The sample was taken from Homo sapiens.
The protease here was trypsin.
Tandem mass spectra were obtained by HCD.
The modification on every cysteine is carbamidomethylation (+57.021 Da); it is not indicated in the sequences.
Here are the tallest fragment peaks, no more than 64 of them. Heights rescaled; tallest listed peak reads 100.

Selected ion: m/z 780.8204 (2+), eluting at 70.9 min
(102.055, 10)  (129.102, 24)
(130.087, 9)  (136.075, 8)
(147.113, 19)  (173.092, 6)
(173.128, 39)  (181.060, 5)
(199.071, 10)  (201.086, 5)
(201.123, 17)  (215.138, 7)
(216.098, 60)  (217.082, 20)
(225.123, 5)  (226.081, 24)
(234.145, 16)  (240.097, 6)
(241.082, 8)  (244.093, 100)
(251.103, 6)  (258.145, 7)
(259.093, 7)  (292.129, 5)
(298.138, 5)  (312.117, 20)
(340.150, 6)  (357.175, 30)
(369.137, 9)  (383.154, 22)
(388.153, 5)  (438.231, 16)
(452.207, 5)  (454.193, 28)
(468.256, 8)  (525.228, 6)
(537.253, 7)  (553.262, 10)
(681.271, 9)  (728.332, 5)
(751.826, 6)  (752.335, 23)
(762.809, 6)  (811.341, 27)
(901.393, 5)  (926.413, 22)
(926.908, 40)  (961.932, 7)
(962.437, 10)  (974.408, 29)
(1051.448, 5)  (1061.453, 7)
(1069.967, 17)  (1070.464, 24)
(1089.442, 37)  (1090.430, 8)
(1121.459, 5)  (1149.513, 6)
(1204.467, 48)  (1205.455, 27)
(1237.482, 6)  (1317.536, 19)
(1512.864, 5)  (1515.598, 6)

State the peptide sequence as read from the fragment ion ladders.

Precursor record: m/z 780.8204 | charge 2+ | neutral mass 1559.626 Da.

For the y series, read from the C-terminus and start from water plus a proton (19.018):
y1 147.113: +128.095 = K
y3 438.231: +291.118 = a mass that would fit Q + Y
y4 553.262: +115.031 = D
y6 811.341: +258.079 = tentatively E + E
y7 974.408: +163.067 = Y
y8 1089.442: +115.034 = tentatively D
y9 1204.467: +115.025 = D
y10 1317.536: +113.069 = L/I
MH+ minus the last y ion: 243.10 = a mass that would fit D + Q, or E + N, or G + W

b ladder (N-terminus first), start = proton (1.007):
b2 244.093: +243.086 = a mass that would fit D + Q, or E + N, or G + W
b3 357.175: +113.082 = L/I

Putting the steps together: <243.086>LD<115.034>Y<258.079>D<291.118>K. This is not a full sequence. I and L are not distinguished.

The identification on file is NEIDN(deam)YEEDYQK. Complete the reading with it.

NE accounts for the 243.086 gap (calc. 243.086).
N(deam) accounts for the 115.034 gap (calc. 115.027).
EE accounts for the 258.079 gap (calc. 258.085).
YQ accounts for the 291.118 gap (calc. 291.122).
The peptide's calculated mass is 1559.626 Da.

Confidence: secure, 99%
Labelled peaks: 102.055 imm(E); 129.102 y1-H2O; 130.087 y1-NH3; 136.075 imm(Y); 147.113 y1; 216.098 a2; 226.081 b2-H2O; 241.082 int(EE-H2O); 244.093 b2; 258.145 y2-NH3; 259.093 int(EE); 292.129 int(YQ); 340.150 b3-NH3; 357.175 b3; 438.231 y3; 454.193 b4-H2O; 553.262 y4; 811.341 y6; 974.408 y7; 1089.442 y8; 1204.467 y9; 1317.536 y10